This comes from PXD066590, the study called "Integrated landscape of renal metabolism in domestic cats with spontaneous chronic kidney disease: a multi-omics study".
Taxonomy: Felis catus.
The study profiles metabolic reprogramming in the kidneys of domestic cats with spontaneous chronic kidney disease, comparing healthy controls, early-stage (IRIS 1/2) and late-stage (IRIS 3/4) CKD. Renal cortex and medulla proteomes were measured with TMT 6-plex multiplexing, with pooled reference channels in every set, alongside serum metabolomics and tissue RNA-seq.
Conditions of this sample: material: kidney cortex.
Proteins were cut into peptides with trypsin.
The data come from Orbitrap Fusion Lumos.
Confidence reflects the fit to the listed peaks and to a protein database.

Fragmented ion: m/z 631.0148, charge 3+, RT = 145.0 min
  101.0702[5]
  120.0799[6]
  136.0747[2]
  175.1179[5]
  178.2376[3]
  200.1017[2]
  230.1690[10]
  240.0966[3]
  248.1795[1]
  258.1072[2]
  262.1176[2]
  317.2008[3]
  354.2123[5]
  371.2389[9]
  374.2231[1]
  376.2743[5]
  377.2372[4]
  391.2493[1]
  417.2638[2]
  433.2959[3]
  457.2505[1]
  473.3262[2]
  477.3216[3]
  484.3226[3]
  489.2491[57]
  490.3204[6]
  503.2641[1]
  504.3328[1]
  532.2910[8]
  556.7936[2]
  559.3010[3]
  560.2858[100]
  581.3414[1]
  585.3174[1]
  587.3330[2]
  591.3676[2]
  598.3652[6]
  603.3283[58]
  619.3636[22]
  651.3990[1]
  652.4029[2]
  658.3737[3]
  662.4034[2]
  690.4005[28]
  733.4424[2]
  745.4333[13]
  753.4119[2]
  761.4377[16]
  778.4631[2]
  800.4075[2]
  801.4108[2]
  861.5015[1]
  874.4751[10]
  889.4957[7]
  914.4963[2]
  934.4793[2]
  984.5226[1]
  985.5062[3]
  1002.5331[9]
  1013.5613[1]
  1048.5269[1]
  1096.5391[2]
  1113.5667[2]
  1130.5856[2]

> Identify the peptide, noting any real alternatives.
(+229.16)-FLEAAQQEFNLPVR
Chance of being right: 99%
Other contenders: none close

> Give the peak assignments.
101.0702: Q immonium, 120.0799: F immonium, 175.1179: y1, 230.1690: tag ion, 354.2123: y3-NH3, 371.2389: y3, 377.2372: b1, 484.3226: y4, 490.3204: b2, 556.7936: y9-H2O++, 581.3414: y5-NH3, 591.3676: a3, 598.3652: y5, 619.3636: b3, 662.4034: a4, 690.4005: b4, 733.4424: a5, 745.4333: y6, 761.4377: b5, 861.5015: a6, 874.4751: y7, 889.4957: b6, 984.5226: y8-H2O, 985.5062: y8-NH3, 1002.5331: y8, 1113.5667: y9-NH3, 1130.5856: y9